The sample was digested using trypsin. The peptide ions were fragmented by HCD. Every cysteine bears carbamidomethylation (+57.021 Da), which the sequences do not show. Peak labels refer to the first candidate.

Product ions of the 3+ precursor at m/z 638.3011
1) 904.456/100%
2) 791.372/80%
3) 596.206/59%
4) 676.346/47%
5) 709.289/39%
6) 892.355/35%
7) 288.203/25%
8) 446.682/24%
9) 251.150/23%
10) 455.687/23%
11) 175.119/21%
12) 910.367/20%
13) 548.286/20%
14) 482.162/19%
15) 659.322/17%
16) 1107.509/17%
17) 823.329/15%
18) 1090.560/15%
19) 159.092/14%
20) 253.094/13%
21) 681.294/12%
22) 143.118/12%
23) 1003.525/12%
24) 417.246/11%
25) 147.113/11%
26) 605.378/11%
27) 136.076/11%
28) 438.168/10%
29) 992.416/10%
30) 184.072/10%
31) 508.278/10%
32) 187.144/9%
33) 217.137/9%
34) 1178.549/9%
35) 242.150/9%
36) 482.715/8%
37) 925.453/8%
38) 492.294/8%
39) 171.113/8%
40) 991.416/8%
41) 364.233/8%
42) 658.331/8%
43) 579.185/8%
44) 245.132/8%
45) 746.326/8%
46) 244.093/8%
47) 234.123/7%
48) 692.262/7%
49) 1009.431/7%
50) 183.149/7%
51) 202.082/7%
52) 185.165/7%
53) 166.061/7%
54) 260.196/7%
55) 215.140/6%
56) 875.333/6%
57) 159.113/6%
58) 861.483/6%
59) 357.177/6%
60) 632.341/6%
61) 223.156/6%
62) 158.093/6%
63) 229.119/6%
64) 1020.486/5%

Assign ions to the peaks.
y1-NH3	158.09
y1	175.12
b3++	184.07
NS internal	202.08
ID internal	229.12
DQ internal	244.09
b2	253.09
y2	288.20
IDQ internal	357.18
y3	417.25
b8-H2O++	446.68
b8++	455.69
b4	482.16
y4	548.29
b5-NH3	579.19
b5	596.21
y5-H2O	658.33
y5-NH3	659.32
y5	676.35
a6	681.29
b6-NH3	692.26
b6	709.29
y6	791.37
b7	823.33
b8-H2O	892.36
y7	904.46
b8	910.37
b9-H2O	991.42
b9-NH3	992.42
y8	1003.53
b9	1009.43
y9	1090.56

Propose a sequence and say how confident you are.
{"HDNDNLNSVIDQMELR": 0.99}

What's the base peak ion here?
The peak at m/z 904.456 is assigned to y7, which represents the last 7 residues (IDQMELR), charge 1+.